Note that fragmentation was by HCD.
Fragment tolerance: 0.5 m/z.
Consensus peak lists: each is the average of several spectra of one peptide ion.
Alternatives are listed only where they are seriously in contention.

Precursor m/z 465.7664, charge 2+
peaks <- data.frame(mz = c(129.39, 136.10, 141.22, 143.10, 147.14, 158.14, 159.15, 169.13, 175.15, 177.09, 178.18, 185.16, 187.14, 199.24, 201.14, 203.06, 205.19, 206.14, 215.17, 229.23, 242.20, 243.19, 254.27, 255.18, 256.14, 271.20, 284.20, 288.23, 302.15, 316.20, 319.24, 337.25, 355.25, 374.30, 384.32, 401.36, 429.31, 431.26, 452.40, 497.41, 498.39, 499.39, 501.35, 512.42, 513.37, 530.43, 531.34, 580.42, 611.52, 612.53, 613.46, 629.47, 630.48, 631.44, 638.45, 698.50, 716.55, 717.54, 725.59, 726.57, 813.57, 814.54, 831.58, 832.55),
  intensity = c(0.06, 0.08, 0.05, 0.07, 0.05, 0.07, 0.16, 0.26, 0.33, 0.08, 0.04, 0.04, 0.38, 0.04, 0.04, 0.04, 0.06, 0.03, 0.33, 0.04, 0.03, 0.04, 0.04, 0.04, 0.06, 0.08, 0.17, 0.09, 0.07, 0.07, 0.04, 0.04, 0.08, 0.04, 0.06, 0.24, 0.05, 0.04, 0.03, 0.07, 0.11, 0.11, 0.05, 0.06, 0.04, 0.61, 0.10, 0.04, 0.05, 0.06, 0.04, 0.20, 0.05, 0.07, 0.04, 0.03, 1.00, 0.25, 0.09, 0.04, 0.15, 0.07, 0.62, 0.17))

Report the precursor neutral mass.
929.518 Da. Working: subtract the proton mass 1.00728 from the m/z, then multiply by 2.

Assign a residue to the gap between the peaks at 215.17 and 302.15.
The gap comes to 86.98. The residue that fits is serine (S), residue mass 87.03.

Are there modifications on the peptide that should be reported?
Modifications to report: none.

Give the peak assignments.
716.55 y6; 831.58 y7; 530.43 y4; 187.14 a2; 175.15 y1; 215.17 b2; 717.54 y6+i; 401.36 y3; 629.47 y5; 832.55 y7+i; 284.20 b3-H2O; 813.57 y7-H2O; 531.34 y4+i; 288.23 y2; 271.20 y2-NH3; 302.15 b3; 158.14 y1-NH3; 612.53 y5-NH3; 611.52 y5-H2O; 630.48 y5+i; 698.50 y6-H2O

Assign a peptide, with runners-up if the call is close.
VDSVELIR (prob. 0.99)

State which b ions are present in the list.
b2 and b3.